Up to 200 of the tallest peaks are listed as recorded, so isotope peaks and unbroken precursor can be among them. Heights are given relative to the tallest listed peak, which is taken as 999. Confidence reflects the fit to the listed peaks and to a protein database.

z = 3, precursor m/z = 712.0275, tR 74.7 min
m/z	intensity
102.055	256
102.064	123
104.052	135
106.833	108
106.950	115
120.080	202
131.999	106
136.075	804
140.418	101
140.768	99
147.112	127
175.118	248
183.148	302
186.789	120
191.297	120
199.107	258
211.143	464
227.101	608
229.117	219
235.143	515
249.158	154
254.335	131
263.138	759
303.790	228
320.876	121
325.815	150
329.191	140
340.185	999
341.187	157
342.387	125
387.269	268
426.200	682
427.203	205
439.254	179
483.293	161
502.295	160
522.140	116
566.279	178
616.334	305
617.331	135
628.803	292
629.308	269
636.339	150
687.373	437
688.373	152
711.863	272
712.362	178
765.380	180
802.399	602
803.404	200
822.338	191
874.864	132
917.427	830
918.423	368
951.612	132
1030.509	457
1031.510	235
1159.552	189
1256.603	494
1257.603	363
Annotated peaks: 175.118 -> y1; 387.269 -> y3; 502.295 -> y4; 616.334 -> y5; 687.373 -> y6; 802.399 -> y7; 917.427 -> y8; 1030.509 -> y9; 1159.552 -> y10; 1256.603 -> y11; 628.803 -> y11++; 263.138 -> b2; 426.200 -> b3; 636.339 -> b5; 235.143 -> a2; 183.148 -> internal LP-CO; 199.107 -> internal EP-CO; 211.143 -> internal LP; 227.101 -> internal EP; 229.117 -> internal LD; 340.185 -> internal PLE; 566.279 -> internal PLEPE; 102.055 -> imm E; 136.075 -> imm Y; 341.187 -> internal PLE iso1; 427.203 -> b3 iso1; 629.308 -> y11++ iso1; 688.373 -> y6 iso1; 803.404 -> y7 iso1; 918.423 -> y8 iso1; 1031.510 -> y9 iso1; 1257.603 -> y11 iso1
Sequence: VYYLPLEPELDDANDVLR
Certainty: confident
Mods: none; Molecular formula: C97H148N22O32; Theoretical neutral mass: 2133.0630 Da; Mass error: -1.1 ppm; Matched intensity: 75%; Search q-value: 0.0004

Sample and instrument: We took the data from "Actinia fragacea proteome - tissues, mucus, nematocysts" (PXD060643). The sample was taken from Actinia fragacea. Experimental condition: extract: SDT buffer protein extract, trypsin digest. The protease here was trypsin. MS2 spectra: HCD, acquired on Q Exactive HF.